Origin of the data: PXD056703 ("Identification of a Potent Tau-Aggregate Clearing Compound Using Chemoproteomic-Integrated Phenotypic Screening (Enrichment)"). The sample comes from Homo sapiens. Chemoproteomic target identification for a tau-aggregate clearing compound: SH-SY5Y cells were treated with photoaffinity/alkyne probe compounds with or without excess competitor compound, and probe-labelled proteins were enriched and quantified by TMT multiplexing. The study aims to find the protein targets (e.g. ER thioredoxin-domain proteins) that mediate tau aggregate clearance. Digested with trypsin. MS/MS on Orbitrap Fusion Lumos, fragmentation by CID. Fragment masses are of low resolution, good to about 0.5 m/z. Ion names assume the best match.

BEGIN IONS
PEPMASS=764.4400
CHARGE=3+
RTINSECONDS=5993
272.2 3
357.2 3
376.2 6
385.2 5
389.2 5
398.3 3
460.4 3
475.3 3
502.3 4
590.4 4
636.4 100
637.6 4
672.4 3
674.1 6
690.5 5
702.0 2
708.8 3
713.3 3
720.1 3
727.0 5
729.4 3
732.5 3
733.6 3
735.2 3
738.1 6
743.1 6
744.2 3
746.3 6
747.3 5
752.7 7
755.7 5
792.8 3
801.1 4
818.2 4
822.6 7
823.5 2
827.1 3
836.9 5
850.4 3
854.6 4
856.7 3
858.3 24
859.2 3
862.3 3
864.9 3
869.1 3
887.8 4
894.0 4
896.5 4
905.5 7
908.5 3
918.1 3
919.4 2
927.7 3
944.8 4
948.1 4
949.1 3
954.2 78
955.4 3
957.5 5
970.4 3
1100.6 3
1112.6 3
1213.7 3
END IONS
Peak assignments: 272.2: b3; 376.2: y1; 385.2: b4; 636.4: y13+++; 905.5: y12++; 954.2: y13++; 1112.6: y7
Plausible peptides:
  LSALPPEGGK[+229.1629]PYLESFK[+229.1629] (99%)
Molecular formula: C102[13C]8H173N21[15N]2O29; Calculated mass: 2290.2979 Da; Precursor mass error: +0.1 ppm; Share of listed intensity explained: 46%; Cleavages seen: 5 of 16